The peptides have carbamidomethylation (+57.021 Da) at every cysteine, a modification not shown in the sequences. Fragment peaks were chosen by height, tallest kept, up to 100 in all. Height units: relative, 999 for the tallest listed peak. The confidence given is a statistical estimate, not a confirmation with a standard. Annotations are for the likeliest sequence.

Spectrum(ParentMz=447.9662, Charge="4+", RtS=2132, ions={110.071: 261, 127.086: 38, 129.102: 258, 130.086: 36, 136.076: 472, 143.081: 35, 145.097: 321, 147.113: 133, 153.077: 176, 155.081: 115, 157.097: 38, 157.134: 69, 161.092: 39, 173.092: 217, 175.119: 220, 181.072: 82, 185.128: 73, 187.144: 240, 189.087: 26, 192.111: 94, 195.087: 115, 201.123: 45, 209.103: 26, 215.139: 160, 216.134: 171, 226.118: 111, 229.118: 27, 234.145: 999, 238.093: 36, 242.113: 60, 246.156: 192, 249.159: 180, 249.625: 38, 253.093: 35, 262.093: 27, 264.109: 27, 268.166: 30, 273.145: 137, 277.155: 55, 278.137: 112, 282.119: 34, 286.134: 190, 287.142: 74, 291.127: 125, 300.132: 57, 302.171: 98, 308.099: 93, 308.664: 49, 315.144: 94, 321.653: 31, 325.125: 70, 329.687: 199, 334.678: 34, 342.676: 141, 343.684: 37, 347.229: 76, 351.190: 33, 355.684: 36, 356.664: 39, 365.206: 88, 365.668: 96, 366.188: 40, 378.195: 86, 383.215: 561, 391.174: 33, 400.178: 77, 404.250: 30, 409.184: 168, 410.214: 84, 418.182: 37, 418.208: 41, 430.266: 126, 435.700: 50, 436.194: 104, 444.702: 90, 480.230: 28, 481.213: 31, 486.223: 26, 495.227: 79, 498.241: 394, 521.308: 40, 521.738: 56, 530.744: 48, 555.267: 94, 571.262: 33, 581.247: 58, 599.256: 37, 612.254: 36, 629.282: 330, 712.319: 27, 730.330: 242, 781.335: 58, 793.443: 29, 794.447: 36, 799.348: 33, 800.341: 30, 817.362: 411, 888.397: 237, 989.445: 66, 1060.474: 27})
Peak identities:
175.119 → y1
246.156 → y2
383.215 → y3
192.111 → y3++
498.241 → y4
249.625 → y4++
629.282 → y5
315.144 → y5++
730.330 → y6
365.668 → y6++
817.362 → y7
409.184 → y7++
888.397 → y8
444.702 → y8++
989.445 → y9
495.227 → y9++
1060.474 → y10
530.744 → y10++
181.072 → b1
238.093 → b2
325.125 → b3
365.206 → y3-H2O
366.188 → y3-NH3
480.230 → y4-H2O
481.213 → y4-NH3
612.254 → y5-NH3
712.319 → y6-H2O
356.664 → y6-H2O++
799.348 → y7-H2O
800.341 → y7-NH3
400.178 → y7-H2O++
435.700 → y8-H2O++
486.223 → y9-H2O++
521.738 → y10-H2O++
436.194 → b4-NH3
599.256 → b5-NH3
300.132 → b5-NH3++
153.077 → a1
145.097 → AT-CO internal
155.081 → AT-H2O internal
157.134 → LA-CO internal
161.092 → ST-CO internal
173.092 → AT internal
185.128 → LA internal
189.087 → ST internal
209.103 → HA internal
216.134 → SK internal
249.159 → YL-CO internal
253.093 → DH internal
277.155 → YL internal
110.071 → imm H
136.076 → imm Y
Best match: (carb)-HGSKYLATASTMDHAR (prob. 0.99)
Elemental formula: C74H117N25O25S | Organism: Homo sapiens | Neutral mass: 1787.836 Da | Order taken from the database: K4-L6

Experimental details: Species of origin: Homo sapiens. Conditions of this sample: clinical group: histologically normal; time: adult; material: spinal cord; extract: basic reversed-phase peptide fractionation; method: basic reversed-phase fractionation, LTQ Orbitrap Elite; fraction: 04. Digestion was done with trypsin. Fragmented by HCD.